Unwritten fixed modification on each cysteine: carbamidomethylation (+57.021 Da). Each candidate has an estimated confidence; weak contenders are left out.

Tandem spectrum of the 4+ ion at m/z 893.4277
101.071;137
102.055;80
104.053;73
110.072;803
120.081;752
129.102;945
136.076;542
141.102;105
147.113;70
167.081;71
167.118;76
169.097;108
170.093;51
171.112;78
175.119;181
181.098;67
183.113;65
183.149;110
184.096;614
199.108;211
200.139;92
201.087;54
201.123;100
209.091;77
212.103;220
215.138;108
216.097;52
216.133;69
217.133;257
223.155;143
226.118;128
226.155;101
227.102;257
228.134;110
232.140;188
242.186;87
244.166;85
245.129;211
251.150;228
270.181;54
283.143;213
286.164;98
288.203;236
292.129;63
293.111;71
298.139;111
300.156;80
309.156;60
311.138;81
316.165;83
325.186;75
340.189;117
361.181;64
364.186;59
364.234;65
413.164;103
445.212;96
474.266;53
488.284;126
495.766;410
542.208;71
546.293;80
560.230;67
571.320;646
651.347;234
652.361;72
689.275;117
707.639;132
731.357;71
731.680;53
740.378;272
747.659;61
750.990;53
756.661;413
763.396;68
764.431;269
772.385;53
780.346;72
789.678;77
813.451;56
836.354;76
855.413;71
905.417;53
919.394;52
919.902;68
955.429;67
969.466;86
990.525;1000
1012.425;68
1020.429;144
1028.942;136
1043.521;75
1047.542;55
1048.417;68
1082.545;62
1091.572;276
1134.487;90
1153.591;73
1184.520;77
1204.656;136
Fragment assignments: y1+ (175.12), y2+ (288.20), y4+ (488.28), y5+ (651.35), y6+ (764.43), y8+ (990.53), y8++ (495.77), y9+ (1091.57), y9++ (546.29), y10+ (1204.66), y11++ (652.36), b2+ (245.13), b3+ (316.17), b4+ (445.21), b5+ (560.23), b6+ (689.28), b7+ (836.35), b9+ (1048.42), b16++ (919.39), b18++ (1020.43), b19++ (1134.49), b19+++ (756.66), b20+++ (789.68), a2+ (217.13), internal PA-CO (141.10), internal PA (169.10), internal TP-CO (171.11), internal TP-H2O (181.10), internal LS-H2O (183.11), internal TP (199.11), internal AE (201.09), internal LS (201.12), internal PE-H2O (209.09), internal LT (215.14), internal PE (227.10), internal PAE (298.14), internal AK(succ) (300.16), internal PEL (340.19), internal PAED (413.16), internal PAEDE (542.21), imm E (102.06), imm M (104.05), imm H (110.07), imm F (120.08), imm Y (136.08), b16++ M+1 (919.90)
Peptide candidates: {"FPAEDEFPDLSSHNNHMAK(succ)VLTPELYAELR": "99%"}
Elemental formula: C159H236N40O52S
Intensity explained: 56%
Backbone bonds with an ion: 18 of 29
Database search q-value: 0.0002
Taxon: Mus musculus
Measured neutral mass: 3569.682 Da
Stretches of unproven order: F1-P2, P8-D9, L10-H16, M17-A18, P23-E24, A27-E28

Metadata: Species of origin: Mus musculus. The study asks how lysine succinylation of brain proteins changes after intracerebral hemorrhage in mice. Hemorrhage was induced by collagenase injection into the left striatum, with saline-injected sham controls. Brain tissue was taken 3 days later for label-free quantitative succinylproteomics, with three biological replicates per group. The sample: strain: C57BL/6; material: brain tissue; treatment: sham (saline injection); time: 3 days after surgery; extract: succinyllysine-enriched peptides. Enzymatic digestion was performed using trypsin. The measurements used Q Exactive HF as the mass spectrometer and HCD for fragmentation.